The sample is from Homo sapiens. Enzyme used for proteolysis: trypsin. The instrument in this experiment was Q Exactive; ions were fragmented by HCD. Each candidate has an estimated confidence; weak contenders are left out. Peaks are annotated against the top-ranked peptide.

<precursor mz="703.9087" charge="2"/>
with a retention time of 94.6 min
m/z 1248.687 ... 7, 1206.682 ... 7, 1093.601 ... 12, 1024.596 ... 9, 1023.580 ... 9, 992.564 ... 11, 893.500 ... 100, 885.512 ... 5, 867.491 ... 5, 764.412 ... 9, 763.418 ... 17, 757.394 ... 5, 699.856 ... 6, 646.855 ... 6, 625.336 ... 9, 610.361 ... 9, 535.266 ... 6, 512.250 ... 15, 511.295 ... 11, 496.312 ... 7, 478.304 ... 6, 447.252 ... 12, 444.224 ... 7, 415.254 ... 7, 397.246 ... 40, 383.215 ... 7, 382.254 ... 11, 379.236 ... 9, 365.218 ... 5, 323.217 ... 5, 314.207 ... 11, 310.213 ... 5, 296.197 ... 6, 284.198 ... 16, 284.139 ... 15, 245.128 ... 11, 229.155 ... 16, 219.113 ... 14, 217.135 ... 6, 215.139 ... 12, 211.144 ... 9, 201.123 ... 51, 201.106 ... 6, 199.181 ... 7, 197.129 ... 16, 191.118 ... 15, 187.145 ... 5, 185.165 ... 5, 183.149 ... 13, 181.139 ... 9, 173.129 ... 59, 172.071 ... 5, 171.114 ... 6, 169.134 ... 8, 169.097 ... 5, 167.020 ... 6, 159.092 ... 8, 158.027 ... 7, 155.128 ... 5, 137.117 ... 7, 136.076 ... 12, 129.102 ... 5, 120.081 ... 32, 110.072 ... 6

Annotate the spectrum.
y1+ +K(+8) at 155.128; y4+ +LGG at 382.254; y5+ +E at 511.295; y6+ +V at 610.361; y8+ +PW at 893.500; y8++ at 447.252; y9+ +V at 992.564; y10+ +T at 1093.601; y11+ +L at 1206.682; b2+ +SI at 201.123; b3+ +L at 314.207; b4+ +T at 415.254; y1-H2O+ at 137.117; b3-H2O+ at 296.197; b4-H2O+ at 397.246; b5-H2O+ at 496.312; a2+ at 173.129; int(VP-CO) at 169.134; int(LG) at 171.114; int(LT-CO) at 187.145; int(VP) at 197.129; int(LT) at 215.139; int(PW) at 284.139; int(PWVE) at 512.250; int(PWVEL) at 625.336; W immonium at 159.092

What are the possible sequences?
SILTVPWVELGGK(+8) - firm

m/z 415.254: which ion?
m/z: 415.254 | Ion: b4+ | Description: the first 4 residues (SILT), charge 1+